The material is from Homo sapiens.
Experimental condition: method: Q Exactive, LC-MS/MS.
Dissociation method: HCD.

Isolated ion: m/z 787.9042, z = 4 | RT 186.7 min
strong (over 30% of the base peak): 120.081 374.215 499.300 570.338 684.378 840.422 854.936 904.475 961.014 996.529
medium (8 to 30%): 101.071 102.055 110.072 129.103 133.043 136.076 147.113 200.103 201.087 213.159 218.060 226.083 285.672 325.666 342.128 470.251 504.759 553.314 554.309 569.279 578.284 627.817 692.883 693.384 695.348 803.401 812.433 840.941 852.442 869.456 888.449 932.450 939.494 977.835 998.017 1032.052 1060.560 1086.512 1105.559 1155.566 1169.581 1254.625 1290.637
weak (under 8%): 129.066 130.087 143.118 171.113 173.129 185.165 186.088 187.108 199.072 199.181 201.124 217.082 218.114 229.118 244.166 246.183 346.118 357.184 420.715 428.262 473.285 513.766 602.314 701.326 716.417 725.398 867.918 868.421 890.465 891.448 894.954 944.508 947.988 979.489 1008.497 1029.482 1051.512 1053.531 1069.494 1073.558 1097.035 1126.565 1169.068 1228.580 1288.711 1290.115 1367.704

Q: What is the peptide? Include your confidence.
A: {"RATVAPEDVSEVIFGHVLAAGC[Carbamidomethyl]GQNPVRQA": 0.99}

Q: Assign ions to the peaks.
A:
218.114: y2+
374.215: y3+
473.285: y4+
570.338: y5+
285.672: y5++
684.378: y6+
812.433: y7+
869.456: y8+
1029.482: y9+
1086.512: y10+
1228.580: y12+
891.448: y17++
947.988: y18++
1105.559: y21++
428.262: b4+
499.300: b5+
725.398: b7+
840.422: b8+
420.715: b8++
939.494: b9+
470.251: b9++
513.766: b10++
1155.566: b11+
578.284: b11++
1254.625: b12+
627.817: b12++
1367.704: b13+
854.936: b16++
904.475: b17++
961.014: b18++
996.529: b19++
1032.052: b20++
1060.560: b21++
977.835: b28+++
200.103: y2-H2O+
201.087: y2-NH3+
357.184: y3-NH3+
553.314: y5-NH3+
852.442: y8-NH3+
1069.494: y10-NH3+
1053.531: y20-NH3++
1097.035: y21-NH3++
1008.497: b10-H2O+
504.759: b10-H2O++
569.279: b11-H2O++
129.066: internal AG
143.118: internal VA-CO
171.113: internal VA
173.129: internal TV-CO
185.165: internal VI-CO
186.088: internal GQ
187.108: internal VS
199.072: internal SE-H2O
201.124: internal TV
213.159: internal VI
217.082: internal SE
218.060: internal GC[Carbamidomethyl]
229.118: internal EV
342.128: internal PED
346.118: internal C[Carbamidomethyl]GQ
101.071: immonium Q
102.055: immonium E
110.072: immonium H
120.081: immonium F
133.043: immonium C(cam)

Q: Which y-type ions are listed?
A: y2, y3, y4, y5, y6, y7, y8, y9, y10, y12, y17, y18 and y21.